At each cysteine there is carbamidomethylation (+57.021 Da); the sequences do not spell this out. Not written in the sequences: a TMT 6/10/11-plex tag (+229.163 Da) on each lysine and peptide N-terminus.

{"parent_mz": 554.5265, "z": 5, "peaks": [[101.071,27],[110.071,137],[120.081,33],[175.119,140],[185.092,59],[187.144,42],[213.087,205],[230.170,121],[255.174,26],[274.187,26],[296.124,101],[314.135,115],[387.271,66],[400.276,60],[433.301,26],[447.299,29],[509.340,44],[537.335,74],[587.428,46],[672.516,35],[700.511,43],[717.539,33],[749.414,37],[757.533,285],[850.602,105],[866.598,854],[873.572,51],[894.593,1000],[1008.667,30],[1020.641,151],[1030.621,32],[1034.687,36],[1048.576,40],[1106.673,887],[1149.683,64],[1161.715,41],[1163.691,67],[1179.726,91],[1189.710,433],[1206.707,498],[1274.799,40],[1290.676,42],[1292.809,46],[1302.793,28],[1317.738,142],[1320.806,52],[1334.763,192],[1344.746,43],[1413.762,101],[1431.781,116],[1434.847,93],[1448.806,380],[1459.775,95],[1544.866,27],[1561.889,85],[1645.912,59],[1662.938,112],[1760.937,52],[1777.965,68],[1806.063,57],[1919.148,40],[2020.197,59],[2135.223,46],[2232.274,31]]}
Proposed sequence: LGHPDTLNQGEFKELVRK (0.90)
Modified residues: only the fixed ones
Mass error: +0.3 ppm
Backbone bonds with an ion: 7 of 17
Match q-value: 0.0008
Protein match: Protein S100-A9 (S100A9, P06702)
Protein positions: 26-43
Protein's organism: Homo sapiens
Measured neutral mass: 2767.596 Da
Residues the ladder does not order: L1-G2, N8-K13, E14-K18
Ion assignments: 873.572 -> y5; 1806.063 -> y11; 1919.148 -> y12; 2020.197 -> y13; 2135.223 -> y14; 2232.274 -> y15; 400.276 -> b2; 537.335 -> b3; 749.414 -> b5; 509.340 -> a3; 101.071 -> immonium Q; 110.071 -> immonium H; 120.081 -> immonium F; 230.170 -> intact tag

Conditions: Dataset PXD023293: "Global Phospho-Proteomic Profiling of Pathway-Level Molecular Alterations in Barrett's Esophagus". The analysed material came from Homo sapiens. Sample details: material: esophageal biopsy; multiplexed: Barrett's esophagus, paired adjacent normal and non-Barrett's control biopsies. The peptides come from proteins digested with trypsin. Source instrument: Q Exactive HF-X. Multiply charged fragments may be listed at their singly charged m/z, since the data were charge-deconvoluted.